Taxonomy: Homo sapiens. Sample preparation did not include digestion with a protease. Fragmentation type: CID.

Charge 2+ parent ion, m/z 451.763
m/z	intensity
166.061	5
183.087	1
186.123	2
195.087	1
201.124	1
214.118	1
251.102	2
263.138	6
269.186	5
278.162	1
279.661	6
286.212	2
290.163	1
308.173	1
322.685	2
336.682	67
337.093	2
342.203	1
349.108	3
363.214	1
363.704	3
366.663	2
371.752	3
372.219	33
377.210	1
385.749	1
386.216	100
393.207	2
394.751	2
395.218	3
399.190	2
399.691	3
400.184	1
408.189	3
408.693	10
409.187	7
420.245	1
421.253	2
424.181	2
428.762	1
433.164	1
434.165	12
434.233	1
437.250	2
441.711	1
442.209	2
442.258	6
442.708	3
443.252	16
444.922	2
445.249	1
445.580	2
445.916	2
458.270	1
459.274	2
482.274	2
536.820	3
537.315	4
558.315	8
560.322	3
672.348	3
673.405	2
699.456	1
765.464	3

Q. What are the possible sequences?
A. HGLIHNVL [99%]

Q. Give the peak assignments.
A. 186.123 is int NV-CO | 195.087 is b2 | 214.118 is int NV | 279.661 is b5²⁺ | 290.163 is b3-H2O | 308.173 is b3 | 336.682 is b6²⁺ | 377.210 is b7-H2O²⁺ | 386.216 is b7²⁺ | 421.253 is b4 | 443.252 is prec-NH3²⁺ | 482.274 is y4 | 558.315 is b5 | 672.348 is b6 | 765.464 is y7

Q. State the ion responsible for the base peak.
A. For m/z 386.216, the assignment is b7²⁺: the first 7 residues (HGLIHNV), charge 2+.

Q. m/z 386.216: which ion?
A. The ion observed at m/z 386.216 is b7²⁺. It represents the first 7 residues (HGLIHNV), charge 2+.

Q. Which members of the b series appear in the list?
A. b2, b3, b4, b5, b6 and b7.

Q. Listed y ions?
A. y4 and y7.